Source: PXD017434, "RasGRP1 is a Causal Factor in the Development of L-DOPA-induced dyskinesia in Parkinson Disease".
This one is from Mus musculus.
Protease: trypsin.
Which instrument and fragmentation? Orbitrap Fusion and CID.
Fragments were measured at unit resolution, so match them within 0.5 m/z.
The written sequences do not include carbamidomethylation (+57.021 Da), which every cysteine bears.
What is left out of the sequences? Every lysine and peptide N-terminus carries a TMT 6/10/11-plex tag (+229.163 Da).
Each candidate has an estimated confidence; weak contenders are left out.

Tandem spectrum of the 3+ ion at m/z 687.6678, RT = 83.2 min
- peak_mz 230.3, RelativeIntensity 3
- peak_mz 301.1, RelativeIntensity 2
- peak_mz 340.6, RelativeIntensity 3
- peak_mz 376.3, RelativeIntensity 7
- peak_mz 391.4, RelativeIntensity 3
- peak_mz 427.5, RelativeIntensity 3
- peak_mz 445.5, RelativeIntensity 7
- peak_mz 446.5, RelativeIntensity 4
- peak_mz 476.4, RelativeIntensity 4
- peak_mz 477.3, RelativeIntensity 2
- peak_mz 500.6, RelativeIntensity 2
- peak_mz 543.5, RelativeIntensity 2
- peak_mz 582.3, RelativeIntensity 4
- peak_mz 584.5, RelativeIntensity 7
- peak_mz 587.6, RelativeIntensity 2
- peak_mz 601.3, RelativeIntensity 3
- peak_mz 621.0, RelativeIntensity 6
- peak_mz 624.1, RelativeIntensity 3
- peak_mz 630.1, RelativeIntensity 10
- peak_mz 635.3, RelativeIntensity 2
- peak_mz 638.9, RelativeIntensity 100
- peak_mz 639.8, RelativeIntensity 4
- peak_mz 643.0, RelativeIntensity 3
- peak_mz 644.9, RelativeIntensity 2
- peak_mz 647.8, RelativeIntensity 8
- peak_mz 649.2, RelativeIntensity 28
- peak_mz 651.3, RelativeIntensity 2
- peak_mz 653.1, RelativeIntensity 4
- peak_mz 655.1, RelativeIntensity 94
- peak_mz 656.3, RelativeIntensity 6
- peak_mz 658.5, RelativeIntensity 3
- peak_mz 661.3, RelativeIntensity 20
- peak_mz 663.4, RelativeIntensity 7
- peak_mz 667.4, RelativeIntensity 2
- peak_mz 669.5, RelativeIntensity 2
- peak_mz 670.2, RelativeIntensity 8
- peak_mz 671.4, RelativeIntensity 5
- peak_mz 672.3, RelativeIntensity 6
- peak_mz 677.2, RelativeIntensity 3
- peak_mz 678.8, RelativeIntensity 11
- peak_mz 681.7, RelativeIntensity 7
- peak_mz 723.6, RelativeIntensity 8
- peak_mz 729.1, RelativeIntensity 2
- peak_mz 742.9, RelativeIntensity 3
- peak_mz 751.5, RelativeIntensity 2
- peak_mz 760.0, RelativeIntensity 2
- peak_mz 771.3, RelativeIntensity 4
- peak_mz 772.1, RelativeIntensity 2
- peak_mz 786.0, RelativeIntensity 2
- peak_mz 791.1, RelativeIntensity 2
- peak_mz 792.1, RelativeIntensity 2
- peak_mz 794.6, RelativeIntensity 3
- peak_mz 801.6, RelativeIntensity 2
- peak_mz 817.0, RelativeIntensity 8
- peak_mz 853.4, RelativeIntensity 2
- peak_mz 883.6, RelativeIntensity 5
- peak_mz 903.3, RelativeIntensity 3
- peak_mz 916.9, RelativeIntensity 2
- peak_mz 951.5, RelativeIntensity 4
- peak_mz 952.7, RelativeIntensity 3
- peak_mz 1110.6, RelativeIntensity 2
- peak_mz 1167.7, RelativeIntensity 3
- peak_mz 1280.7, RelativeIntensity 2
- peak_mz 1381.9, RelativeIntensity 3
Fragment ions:
- y1 +K, 376.3
- y2 +S[+79.9663], 543.5
- y6, 951.5
- y6++, 476.4
- b4, 723.6
- b5 +C, 883.6
- b7 +VQ, 1110.6
- b8 +G, 1167.7
- b8++, 584.5
- b9 +L, 1280.7
- b10 +T, 1381.9
- b11++ +H, 760.0
- y2-H3PO4, 445.5
- y3-NH3, 663.4
- y6-H3PO4++, 427.5
- y9-H3PO4++, 621.0
- y10-H3PO4++, 678.8
- y11-H3PO4++, 729.1
- y12-H3PO4++, 786.0
- b12-H3PO4++, 794.6
- y9-H2O++ or y9-NH3++, 661.3
- precursor-H3PO4+++, 655.1
- y6 13C, 952.7
Best hit: YNTDCVQGLTHS[+79.9663]K
Confidence in the match: 0.98
Alternative assignments: none close
Modified residues: phosphorylation on S12; Error: +0.6 ppm; Share of listed intensity explained: 43%; Backbone bonds with an ion: 8 of 12; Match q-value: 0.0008; Protein: Sodium/potassium-transporting ATPase subunit alpha-3 (Atp1a3, Q6PIC6); Neutral mass: 2059.982 Da